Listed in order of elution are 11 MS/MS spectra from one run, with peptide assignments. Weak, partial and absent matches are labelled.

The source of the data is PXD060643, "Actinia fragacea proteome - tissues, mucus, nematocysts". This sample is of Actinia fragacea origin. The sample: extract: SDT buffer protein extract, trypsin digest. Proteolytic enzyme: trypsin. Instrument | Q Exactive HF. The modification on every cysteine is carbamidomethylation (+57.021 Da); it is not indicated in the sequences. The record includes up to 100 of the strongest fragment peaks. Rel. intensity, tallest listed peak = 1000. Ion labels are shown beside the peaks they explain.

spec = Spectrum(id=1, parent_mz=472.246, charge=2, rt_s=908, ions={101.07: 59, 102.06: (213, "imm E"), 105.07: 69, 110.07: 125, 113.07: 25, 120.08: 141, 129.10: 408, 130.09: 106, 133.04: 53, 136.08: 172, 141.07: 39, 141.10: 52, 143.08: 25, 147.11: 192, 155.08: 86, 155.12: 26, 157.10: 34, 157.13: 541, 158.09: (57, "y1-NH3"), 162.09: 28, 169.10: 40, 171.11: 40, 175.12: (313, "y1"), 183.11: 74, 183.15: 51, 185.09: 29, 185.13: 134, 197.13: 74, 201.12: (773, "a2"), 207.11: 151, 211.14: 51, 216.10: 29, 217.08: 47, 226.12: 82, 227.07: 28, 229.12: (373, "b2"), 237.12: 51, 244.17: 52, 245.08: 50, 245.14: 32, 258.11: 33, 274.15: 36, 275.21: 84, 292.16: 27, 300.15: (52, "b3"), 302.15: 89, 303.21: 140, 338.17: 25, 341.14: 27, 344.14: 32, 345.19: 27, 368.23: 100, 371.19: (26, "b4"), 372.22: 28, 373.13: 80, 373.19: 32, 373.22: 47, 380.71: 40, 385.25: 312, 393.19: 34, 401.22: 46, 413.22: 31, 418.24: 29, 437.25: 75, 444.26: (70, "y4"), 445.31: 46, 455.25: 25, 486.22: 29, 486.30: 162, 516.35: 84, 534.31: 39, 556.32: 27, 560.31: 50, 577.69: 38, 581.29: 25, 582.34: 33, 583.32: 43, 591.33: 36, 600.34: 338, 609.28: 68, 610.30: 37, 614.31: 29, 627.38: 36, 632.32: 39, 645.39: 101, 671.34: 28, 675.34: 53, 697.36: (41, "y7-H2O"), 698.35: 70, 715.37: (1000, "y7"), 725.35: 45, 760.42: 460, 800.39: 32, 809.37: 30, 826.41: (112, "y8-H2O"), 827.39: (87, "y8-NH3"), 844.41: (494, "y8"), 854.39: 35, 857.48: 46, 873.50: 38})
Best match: VEAAEPTAR [possible, 40%]
Precursor neutral mass: 942.477 Da

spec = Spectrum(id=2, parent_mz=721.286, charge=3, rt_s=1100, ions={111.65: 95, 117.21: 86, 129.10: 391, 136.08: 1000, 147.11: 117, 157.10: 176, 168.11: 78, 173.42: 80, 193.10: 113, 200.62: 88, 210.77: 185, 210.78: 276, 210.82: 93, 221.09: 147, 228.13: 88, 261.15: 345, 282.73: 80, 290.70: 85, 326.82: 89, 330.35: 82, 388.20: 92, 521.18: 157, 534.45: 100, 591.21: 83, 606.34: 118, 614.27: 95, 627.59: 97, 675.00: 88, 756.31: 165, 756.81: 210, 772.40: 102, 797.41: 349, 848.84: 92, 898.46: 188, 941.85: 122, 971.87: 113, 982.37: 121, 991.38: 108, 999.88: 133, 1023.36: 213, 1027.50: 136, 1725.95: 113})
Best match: not identified
Precursor neutral mass: 2160.836 Da

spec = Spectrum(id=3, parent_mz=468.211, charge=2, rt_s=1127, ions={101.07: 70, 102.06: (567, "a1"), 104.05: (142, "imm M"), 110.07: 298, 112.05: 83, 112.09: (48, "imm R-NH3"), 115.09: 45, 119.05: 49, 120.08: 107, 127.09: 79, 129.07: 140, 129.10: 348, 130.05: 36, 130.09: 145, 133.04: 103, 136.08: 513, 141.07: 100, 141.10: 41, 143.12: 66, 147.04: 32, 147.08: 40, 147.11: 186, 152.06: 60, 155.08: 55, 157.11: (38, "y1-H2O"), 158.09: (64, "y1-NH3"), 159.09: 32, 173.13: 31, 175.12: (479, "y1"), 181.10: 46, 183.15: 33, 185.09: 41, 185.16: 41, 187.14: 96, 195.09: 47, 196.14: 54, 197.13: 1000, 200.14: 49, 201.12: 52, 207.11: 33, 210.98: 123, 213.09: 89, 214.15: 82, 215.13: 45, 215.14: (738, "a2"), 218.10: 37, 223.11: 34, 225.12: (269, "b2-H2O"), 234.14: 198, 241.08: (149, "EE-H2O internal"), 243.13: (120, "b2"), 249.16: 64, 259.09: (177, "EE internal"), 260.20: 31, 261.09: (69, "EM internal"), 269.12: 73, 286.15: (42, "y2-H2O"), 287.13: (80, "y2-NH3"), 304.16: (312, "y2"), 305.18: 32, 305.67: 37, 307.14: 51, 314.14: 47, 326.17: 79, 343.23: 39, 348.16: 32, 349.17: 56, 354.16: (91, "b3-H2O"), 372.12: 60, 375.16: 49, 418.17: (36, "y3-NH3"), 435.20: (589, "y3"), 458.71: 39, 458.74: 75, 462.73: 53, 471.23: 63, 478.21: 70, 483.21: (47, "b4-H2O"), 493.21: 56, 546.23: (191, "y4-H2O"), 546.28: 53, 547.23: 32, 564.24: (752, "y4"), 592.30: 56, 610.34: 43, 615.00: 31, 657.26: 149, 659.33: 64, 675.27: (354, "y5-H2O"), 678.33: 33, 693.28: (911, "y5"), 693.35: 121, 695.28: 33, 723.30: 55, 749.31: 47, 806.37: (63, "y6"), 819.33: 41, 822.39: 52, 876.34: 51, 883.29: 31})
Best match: ELEEMER [confident, 98%]
Modifications: none
Formula: C37H62N10O16S
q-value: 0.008
Precursor neutral mass: 934.407 Da

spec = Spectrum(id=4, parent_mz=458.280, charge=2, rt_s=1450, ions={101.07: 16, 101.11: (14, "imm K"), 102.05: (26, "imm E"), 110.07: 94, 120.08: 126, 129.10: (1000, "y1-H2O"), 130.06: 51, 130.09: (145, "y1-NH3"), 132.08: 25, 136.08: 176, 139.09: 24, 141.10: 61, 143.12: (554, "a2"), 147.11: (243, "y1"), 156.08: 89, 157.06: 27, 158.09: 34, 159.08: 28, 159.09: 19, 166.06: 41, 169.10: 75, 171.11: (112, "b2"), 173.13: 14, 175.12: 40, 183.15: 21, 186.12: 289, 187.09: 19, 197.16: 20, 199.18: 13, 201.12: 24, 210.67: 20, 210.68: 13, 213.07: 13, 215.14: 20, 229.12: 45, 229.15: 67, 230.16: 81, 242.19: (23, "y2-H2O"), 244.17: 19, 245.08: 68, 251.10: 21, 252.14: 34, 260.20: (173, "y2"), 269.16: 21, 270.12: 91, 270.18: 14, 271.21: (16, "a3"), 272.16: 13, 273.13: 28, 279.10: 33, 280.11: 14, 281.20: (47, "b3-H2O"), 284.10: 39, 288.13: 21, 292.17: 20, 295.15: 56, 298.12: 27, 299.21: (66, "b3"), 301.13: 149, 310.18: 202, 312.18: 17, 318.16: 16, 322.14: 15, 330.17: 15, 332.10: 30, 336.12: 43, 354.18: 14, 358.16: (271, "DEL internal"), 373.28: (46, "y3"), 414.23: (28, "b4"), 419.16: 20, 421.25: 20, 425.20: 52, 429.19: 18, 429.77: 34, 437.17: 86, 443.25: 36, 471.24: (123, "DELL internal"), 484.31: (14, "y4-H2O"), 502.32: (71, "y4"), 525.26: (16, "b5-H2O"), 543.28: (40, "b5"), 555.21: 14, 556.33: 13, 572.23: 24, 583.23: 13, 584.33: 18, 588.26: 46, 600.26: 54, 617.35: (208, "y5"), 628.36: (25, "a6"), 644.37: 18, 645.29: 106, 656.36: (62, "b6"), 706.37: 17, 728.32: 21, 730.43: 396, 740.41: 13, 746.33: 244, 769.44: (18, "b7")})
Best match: AVKDELLK [probable, 85%]
Modifications: none
Formula: C41H74N10O13
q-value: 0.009
Precursor neutral mass: 914.545 Da

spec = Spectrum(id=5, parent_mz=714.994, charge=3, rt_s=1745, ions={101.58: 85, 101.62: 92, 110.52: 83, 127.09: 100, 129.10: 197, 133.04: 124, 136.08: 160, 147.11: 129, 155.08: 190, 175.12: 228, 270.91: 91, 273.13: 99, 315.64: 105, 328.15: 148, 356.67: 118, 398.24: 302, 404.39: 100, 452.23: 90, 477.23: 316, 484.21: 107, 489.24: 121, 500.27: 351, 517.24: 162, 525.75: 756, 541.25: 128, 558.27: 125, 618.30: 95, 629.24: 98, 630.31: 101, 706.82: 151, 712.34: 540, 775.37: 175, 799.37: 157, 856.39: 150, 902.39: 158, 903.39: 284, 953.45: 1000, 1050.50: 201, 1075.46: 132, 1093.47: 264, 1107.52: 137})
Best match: unknown
Precursor neutral mass: 2141.960 Da

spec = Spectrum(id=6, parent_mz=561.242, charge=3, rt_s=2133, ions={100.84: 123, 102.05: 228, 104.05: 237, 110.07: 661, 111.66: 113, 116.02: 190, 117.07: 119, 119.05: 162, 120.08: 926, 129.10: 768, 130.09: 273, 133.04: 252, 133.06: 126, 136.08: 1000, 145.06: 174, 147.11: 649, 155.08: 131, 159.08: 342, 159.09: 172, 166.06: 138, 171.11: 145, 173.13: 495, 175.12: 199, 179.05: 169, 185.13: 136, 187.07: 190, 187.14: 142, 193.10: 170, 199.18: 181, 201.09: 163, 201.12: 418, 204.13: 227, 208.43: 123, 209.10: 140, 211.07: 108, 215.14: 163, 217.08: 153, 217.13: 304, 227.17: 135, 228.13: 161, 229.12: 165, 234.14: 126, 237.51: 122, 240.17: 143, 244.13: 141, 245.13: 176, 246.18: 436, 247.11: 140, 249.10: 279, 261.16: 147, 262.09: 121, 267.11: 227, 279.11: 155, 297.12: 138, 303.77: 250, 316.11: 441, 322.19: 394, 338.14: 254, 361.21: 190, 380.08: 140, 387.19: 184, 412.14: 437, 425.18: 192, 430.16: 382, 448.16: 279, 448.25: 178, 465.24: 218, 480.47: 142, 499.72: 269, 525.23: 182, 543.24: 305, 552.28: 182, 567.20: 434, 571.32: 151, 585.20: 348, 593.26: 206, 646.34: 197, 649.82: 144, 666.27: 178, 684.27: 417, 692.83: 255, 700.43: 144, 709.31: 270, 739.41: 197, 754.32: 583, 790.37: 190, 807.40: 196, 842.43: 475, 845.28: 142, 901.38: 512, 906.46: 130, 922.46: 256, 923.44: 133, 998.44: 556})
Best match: unknown
Precursor neutral mass: 1680.704 Da

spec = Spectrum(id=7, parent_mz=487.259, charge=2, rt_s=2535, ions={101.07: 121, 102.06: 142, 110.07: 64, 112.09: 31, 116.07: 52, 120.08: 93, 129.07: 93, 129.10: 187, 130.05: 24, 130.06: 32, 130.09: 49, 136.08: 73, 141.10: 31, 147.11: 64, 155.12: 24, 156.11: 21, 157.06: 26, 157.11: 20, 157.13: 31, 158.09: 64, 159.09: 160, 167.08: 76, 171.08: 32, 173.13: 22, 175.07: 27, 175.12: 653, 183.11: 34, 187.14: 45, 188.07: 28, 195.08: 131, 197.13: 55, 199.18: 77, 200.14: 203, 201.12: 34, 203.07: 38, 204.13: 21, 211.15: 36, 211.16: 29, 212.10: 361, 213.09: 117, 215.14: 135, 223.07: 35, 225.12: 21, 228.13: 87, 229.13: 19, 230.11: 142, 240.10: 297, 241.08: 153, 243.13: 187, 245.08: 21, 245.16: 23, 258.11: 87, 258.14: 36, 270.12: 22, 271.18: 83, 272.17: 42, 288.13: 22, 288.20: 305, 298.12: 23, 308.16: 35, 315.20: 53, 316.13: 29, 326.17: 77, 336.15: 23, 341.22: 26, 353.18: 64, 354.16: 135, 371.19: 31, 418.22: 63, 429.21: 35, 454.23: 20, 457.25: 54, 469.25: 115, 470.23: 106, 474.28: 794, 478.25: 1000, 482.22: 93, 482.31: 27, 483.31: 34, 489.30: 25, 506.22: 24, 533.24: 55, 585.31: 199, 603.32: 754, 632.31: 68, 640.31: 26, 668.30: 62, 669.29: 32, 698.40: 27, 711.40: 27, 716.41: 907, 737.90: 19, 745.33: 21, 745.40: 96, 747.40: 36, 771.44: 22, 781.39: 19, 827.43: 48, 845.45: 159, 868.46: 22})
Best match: no peptide assigned
Precursor neutral mass: 972.503 Da

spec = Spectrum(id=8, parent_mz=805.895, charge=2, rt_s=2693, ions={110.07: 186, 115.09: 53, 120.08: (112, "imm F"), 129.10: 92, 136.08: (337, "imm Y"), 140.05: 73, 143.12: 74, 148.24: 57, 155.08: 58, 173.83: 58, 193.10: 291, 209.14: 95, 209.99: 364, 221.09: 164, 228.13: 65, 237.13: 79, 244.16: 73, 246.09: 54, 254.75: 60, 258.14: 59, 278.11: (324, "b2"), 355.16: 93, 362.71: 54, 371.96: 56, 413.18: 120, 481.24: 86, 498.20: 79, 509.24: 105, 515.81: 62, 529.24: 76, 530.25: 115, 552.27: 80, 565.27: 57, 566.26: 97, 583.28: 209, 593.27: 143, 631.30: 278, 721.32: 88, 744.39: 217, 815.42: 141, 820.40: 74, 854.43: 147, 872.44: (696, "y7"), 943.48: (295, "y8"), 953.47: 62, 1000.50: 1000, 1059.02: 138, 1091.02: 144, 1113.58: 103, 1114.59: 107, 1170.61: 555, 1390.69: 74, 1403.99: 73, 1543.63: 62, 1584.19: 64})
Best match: YNAYRAPNNPQFR [possible, 55%]
Precursor neutral mass: 1609.775 Da

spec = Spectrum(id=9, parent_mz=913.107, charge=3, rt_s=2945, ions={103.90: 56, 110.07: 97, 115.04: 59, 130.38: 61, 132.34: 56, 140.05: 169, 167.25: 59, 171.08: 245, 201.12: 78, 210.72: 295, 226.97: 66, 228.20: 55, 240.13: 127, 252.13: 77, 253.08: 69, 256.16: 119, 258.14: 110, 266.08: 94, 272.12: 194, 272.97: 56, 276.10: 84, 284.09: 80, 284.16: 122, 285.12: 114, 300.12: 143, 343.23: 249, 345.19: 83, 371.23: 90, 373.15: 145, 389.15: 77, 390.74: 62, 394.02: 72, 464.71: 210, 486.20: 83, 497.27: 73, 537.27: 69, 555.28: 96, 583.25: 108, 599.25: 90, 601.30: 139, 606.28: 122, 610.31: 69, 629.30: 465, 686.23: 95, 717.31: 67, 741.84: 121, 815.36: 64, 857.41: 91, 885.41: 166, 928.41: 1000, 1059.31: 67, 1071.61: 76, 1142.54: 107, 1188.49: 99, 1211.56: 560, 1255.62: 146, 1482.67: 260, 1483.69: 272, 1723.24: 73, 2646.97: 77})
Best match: not identified
Precursor neutral mass: 2736.299 Da

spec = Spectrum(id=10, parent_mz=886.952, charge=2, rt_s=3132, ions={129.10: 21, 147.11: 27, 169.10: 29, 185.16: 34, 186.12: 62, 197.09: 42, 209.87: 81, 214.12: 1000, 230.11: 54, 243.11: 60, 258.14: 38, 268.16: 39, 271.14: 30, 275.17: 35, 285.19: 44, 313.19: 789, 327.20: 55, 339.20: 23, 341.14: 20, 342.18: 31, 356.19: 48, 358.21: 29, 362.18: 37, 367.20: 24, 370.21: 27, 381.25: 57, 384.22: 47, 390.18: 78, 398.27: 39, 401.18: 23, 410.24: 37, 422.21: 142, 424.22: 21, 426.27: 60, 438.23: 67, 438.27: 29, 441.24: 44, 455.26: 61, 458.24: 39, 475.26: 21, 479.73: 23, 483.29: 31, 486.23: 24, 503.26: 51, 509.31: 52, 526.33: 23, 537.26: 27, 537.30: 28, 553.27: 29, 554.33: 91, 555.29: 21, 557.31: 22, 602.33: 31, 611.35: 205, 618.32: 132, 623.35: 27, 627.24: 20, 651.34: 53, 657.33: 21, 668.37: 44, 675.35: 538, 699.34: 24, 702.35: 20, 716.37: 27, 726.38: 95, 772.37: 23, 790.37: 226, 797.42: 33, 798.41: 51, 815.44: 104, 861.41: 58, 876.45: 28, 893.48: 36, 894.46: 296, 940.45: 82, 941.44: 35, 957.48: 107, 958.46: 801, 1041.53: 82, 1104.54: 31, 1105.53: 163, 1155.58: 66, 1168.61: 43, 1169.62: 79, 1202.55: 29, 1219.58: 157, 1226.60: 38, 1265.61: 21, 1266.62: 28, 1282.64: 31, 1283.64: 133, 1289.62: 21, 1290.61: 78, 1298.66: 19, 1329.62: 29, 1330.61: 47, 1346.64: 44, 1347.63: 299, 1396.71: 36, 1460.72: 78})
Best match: no peptide assigned
Precursor neutral mass: 1771.889 Da

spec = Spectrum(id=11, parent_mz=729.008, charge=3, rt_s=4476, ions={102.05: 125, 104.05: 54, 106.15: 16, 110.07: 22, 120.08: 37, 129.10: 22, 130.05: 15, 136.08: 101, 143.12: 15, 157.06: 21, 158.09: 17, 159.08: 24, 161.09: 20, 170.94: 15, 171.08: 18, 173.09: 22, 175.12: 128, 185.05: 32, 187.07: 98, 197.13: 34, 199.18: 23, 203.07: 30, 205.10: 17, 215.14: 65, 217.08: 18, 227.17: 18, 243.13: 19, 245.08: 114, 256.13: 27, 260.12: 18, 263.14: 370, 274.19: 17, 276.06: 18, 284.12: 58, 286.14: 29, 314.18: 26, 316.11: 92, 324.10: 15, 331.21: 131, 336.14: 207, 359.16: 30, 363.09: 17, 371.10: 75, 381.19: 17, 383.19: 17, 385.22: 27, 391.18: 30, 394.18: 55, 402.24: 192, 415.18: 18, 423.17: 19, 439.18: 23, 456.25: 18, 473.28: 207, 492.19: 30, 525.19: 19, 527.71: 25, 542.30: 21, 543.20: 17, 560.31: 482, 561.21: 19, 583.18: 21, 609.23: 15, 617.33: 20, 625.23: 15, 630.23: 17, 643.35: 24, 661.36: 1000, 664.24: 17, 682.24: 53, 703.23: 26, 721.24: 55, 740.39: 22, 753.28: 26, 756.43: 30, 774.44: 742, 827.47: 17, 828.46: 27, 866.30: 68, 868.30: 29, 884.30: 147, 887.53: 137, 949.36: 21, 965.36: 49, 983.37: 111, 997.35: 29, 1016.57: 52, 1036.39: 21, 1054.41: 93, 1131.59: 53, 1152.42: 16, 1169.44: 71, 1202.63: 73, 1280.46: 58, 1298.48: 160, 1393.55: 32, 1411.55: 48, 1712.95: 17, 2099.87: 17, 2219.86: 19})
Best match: no peptide assigned
Precursor neutral mass: 2184.002 Da